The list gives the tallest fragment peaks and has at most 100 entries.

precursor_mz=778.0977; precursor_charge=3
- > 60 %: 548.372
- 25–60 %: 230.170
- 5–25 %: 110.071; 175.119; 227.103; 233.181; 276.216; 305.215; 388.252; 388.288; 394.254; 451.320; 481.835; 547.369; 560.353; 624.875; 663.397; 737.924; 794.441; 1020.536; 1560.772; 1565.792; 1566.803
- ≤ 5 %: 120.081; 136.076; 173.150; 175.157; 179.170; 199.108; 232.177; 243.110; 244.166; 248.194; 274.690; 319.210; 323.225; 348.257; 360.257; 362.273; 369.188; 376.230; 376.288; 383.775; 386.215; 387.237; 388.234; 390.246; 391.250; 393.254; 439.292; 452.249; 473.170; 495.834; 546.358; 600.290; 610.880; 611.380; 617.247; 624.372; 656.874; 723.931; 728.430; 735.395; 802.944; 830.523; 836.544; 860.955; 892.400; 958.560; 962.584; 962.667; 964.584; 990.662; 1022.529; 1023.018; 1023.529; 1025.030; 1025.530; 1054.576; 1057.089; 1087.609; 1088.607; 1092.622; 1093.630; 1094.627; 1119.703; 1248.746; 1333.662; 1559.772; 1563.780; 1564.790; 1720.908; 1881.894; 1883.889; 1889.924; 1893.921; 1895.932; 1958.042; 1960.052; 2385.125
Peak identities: [(451.320, "y1 +K(tmtpro)"), (548.372, "y2 +P"), (274.690, "y2(2+)"), (663.397, "y3 +D"), (794.441, "y4 +M"), (1020.536, "y6 +PE"), (452.249, "b1 +(tmtpro)-M(ox)"), (656.874, "b6(2+)"), (990.662, "b4-64"), (1119.703, "b5-64"), (1248.746, "b6-64"), (1720.908, "b10-64"), (473.170, "internal PEMD"), (305.215, "cleaved tag")]
Hits:
#1 (tmtpro)-M(ox)K(tmtpro)GLEEPEMDPK(tmtpro) | 99%
PTMs: a TMTpro tag on the N-terminus, oxidation on M1, a TMTpro tag on K2 and a TMTpro tag on K12
Calculated monoisotopic mass: 2331.2636 Da
Share of listed intensity explained: 36%
Backbone bonds with an ion: 6 of 11
Protein's organism: Homo sapiens
Measured neutral mass: 2331.271 Da
Order not shown by the fragments: K2-E6, P7-E8

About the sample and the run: The sample was obtained from Homo sapiens. The sample: strain: LNCaP; material: nuclear lysate. Digestion protease: trypsin. MS instrument: Orbitrap Exploris 480 | fragmentation: HCD.